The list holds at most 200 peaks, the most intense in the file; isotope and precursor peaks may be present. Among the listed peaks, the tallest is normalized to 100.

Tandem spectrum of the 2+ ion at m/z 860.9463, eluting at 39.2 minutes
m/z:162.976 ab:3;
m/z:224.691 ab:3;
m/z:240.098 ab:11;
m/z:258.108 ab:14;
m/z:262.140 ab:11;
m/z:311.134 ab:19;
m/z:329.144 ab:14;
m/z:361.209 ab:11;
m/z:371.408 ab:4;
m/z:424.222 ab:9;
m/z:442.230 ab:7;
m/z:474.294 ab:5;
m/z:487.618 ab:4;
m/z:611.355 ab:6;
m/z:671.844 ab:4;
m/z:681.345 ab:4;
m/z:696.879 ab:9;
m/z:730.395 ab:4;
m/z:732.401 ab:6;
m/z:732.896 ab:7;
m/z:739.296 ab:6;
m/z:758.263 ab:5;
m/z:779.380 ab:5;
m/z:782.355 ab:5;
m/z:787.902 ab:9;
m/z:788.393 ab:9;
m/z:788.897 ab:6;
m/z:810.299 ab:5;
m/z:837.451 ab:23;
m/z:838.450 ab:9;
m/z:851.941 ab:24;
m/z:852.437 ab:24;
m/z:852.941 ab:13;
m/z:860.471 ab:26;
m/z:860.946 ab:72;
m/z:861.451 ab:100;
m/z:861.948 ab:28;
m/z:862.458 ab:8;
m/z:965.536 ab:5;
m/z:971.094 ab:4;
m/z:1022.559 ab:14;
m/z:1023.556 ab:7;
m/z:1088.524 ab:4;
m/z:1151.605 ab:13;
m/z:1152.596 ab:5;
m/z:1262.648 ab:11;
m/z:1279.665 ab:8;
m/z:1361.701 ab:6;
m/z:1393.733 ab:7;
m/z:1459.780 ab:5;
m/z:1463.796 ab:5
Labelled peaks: 262.140 = y2+, 361.209 = y3+, 474.294 = y4+, 611.355 = y5+, 837.451 = y7+, 965.536 = y8+, 1022.559 = y9+, 1151.605 = y10+, 1279.665 = y11+, 696.879 = y12++, 1463.796 = y13+, 732.401 = y13++, 258.108 = b2+, 329.144 = b3+, 442.230 = b4+, 1459.780 = b13+, 730.395 = b13++, 787.902 = b14++, 1262.648 = y11-NH3+, 240.098 = b2-H2O+, 311.134 = b3-H2O+, 424.222 = b4-H2O+, 671.844 = b12-H2O++, 779.380 = b14-NH3++, 851.941 = p-H2O++, 860.946 = p++, 838.450 = y7+ isotope, 852.437 = p-H2O++ isotope, 852.941 = p-H2O++ 2nd isotope, 861.451 = p++ isotope, 861.948 = p++ 2nd isotope, 1023.556 = y9+ isotope
Sequence: EQALQEGKPEHIVDK, confident
Mass error: -0.6 ppm; Matched intensity: 80%; Bond coverage: 12 of 14; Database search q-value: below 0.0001; Protein: Elongation factor Ts (tsf, O66930); Measured neutral mass: 1719.878 Da

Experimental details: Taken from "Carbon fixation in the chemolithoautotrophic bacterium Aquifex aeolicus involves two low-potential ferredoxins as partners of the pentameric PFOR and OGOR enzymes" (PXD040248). The biological material was derived from Aquifex aeolicus. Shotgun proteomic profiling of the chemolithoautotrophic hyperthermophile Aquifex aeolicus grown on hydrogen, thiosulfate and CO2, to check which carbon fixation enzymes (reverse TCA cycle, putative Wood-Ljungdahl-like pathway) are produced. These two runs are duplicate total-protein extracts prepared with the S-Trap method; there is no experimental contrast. Experimental condition: strain: VF5; material: cells; medium: SME mineral medium with thiosulfate under H2/CO2; time: late exponential phase; extract: total protein extract (5% SDS), S-Trap digestion. Proteolysis: trypsin. Instrument: Q Exactive (fragmentation by HCD).